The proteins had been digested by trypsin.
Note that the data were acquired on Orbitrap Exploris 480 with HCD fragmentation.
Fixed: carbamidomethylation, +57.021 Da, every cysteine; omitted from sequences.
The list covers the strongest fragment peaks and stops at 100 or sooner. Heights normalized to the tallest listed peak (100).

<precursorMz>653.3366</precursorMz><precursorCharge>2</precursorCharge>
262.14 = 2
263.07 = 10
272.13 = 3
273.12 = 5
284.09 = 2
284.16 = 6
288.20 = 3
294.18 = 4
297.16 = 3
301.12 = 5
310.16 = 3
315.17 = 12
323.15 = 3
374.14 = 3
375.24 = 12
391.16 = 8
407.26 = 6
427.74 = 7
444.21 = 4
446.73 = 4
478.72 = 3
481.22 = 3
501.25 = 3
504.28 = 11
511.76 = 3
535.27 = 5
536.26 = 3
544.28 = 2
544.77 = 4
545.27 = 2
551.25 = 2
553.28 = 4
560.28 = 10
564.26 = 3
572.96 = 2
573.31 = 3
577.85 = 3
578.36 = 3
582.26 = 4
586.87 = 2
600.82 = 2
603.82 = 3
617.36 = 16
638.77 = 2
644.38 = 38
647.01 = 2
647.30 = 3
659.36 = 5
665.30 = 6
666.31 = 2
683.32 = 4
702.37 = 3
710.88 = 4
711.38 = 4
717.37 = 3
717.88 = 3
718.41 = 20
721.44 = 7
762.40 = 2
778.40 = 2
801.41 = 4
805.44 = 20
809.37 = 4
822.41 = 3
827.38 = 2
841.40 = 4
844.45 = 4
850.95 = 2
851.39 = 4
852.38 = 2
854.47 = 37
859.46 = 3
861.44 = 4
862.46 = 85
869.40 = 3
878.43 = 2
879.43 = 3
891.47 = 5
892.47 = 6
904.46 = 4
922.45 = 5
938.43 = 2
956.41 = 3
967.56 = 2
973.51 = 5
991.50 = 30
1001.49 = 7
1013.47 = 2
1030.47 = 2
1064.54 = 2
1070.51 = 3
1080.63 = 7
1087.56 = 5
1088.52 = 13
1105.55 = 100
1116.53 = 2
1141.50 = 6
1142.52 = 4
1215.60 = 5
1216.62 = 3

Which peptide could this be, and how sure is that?
TVNEGSTLESLR 99%

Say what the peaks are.
- 288.20: y2
- 297.16: b3-H2O
- 301.12: internal NEG
- 315.17: b3
- 375.24: y3
- 444.21: b4
- 504.28: y4
- 544.28: y10-H2O++
- 544.77: y10-NH3++
- 553.28: y10++
- 617.36: y5
- 718.41: y6
- 805.44: y7
- 844.45: y8-H2O
- 862.46: y8
- 973.51: y9-H2O
- 991.50: y9
- 1088.52: y10-NH3
- 1105.55: y10

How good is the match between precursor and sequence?
theoretical_mz=653.3359; error=+1.1 ppm.

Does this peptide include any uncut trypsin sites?
No, none.

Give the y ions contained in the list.
y2, y3, y4, y5, y6, y7, y8, y9 and y10.

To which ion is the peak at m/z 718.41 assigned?
The peak at m/z 718.41 is assigned to y6, which represents the last 6 residues (TLESLR), charge 1+.